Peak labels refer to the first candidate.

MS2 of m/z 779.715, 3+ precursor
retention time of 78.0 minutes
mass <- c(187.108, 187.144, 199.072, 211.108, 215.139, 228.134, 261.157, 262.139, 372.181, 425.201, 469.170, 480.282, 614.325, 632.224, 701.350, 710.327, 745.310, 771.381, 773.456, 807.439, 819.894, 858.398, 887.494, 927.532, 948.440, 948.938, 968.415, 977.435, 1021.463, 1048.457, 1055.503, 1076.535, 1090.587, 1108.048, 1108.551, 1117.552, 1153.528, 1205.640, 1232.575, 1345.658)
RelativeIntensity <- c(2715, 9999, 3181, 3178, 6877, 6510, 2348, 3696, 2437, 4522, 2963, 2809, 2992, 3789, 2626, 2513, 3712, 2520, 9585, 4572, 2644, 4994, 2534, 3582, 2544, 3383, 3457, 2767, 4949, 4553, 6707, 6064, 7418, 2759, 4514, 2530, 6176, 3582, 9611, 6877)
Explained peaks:
261.157 y_2 +NK
710.327 y_5 +C[+71.0371]FQ
968.415 y_7 +EE
1153.528 y_9 +GK
948.440 y_15(2+)
1055.503 y_17(2+) +TL
228.134 b_2 +VQ
211.108 b_2-17
948.938 y_15(2+) M+1
Rank 1: VQTLEELEELGKEEC[+71.0371]FQNK - weak

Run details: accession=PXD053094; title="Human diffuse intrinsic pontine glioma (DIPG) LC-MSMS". The origin of the sample is Homo sapiens. Conditions of this sample: material: anti-Flag immunoprecipitate from whole-cell lysate; extract: Flag affinity pull-down, SDS-PAGE gel bands. Digestion was done with trypsin. Instrument: Q Exactive HF, HCD.